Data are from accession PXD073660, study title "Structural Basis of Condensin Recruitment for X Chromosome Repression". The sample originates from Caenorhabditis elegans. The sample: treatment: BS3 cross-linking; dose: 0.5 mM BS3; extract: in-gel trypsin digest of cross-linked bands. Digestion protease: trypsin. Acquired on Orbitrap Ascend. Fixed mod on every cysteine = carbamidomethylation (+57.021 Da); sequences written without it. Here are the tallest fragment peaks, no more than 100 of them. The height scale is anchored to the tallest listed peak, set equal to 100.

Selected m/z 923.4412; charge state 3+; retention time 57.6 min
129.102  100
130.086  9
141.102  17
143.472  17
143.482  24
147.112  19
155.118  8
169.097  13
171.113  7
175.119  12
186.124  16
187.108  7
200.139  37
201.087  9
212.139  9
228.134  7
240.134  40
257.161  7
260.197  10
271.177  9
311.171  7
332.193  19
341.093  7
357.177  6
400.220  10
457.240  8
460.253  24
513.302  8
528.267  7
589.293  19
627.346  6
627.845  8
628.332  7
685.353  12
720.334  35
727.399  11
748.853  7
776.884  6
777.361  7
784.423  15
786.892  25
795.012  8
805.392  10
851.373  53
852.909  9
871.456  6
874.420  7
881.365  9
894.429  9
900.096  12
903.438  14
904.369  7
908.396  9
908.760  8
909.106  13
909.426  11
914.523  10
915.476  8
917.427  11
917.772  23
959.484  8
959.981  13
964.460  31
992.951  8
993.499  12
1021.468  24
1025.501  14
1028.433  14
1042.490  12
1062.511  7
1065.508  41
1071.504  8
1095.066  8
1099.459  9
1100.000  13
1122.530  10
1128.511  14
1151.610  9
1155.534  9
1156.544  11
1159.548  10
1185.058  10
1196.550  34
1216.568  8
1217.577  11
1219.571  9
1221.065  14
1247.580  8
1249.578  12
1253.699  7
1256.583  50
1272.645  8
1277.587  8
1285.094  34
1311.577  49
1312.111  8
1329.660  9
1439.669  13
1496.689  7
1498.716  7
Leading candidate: unidentified